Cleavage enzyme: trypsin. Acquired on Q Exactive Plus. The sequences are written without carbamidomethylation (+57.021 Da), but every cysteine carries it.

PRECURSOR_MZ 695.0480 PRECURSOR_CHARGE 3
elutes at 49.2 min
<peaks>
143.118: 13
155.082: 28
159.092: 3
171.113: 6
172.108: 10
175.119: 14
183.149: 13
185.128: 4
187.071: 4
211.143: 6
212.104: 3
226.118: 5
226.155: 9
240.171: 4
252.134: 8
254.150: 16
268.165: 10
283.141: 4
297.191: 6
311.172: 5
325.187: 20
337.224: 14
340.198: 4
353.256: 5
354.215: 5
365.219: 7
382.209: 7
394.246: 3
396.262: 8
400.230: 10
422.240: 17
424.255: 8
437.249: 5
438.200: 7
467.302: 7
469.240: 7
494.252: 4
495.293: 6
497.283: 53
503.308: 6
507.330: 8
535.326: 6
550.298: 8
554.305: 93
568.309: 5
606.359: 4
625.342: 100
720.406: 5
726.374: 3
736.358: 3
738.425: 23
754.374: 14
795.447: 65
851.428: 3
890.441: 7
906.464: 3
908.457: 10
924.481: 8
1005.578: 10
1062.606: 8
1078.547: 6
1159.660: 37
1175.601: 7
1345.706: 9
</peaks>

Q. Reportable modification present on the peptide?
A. No, none to report.

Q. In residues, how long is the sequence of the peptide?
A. 24 residues in total.

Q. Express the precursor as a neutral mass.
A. 2082.122 Da, where the mass equals 3 times (m/z − 1.00728).

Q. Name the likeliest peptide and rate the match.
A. GLPGVAGSVGEPGPLGIAGPPGAR
ID confidence: high, 99%

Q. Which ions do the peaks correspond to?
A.
143.118,a2
155.082,int(PG)
171.113,b2
175.119,y1
183.149,int(LP-CO)
185.128,int(IA)
187.071,int(GE)
211.143,int(LP)
226.118,int(AGP)
240.171,a3
252.134,int(PGP)
254.150,int(PGV)
268.165,b3
297.191,a4
325.187,b4
365.219,int(PGPL)
382.209,int(PGVAG)
396.262,a5
400.230,y4
422.240,int(PGPLG)
424.255,b5
469.240,int(PGVAGS)
495.293,b6
497.283,y5
535.326,int(PGPLGI)
554.305,y6
625.342,y7
720.406,b9-H2O
906.464,b11-H2O
924.481,b11
1005.578,y11
1062.606,y12
1078.547,b13
1159.660,y13
1175.601,b14
1345.706,b16

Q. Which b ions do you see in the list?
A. b2, b3, b4, b5, b6, b11, b13, b14 and b16.

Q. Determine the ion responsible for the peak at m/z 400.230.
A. The identity of the m/z 400.230 peak is y4: the last 4 residues (PGAR), charge 1+.

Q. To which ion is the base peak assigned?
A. m/z 625.342, ion y7, the last 7 residues (AGPPGAR), charge 1+.

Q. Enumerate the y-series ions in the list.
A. y1, y4, y5, y6, y7, y11, y12 and y13.